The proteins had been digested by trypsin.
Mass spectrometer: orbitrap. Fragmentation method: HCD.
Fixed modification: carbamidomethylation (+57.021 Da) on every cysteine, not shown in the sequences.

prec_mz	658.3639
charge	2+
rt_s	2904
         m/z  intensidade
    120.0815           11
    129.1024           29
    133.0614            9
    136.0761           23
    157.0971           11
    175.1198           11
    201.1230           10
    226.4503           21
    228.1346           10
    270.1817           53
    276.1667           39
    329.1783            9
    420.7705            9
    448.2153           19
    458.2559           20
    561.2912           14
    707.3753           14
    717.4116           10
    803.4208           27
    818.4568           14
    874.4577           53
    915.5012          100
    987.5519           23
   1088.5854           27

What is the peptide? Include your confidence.
AGVTLAELIGDTR (confidence 0.99)

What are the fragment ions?
y(8) 874.4577
y(2) 276.1667
int. GV-CO 129.1024
y(7) 803.4208
y(10) 1088.5854
y(9) 987.5519
y(4) 448.2153
y(5) 561.2912
int. GV 157.0971
y(1) 175.1198
b(3) 228.1346
int. VT 201.1230
b(4) 329.1783

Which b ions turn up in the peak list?
b3 and b4.